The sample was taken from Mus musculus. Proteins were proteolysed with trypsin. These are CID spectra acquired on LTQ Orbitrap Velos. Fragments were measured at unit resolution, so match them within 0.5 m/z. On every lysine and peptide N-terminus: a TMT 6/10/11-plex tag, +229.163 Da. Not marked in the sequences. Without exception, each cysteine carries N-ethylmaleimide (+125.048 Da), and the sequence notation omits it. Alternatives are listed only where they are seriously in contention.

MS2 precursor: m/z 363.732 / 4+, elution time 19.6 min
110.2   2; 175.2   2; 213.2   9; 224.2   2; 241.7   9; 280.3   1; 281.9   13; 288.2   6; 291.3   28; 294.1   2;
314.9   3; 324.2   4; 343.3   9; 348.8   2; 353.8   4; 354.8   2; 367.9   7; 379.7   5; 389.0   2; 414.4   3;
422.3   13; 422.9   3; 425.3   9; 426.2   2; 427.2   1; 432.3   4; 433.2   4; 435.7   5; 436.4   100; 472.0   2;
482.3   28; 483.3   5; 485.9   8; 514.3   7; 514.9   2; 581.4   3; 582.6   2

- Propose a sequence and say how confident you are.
  KFHVGHLR, high, 99%

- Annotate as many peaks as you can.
  110.2 Imm-H
213.2 y3^2
241.7 y4^2
288.2 y2
291.3 y5^2
343.3 b5^3
425.3 y3
426.2 y3 iso1
436.4 b3^2
482.3 y4
483.3 y4 iso1
485.9 b4^2
581.4 y5

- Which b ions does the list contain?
  b3, b4 and b5.

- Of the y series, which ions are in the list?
  y2, y3, y4 and y5.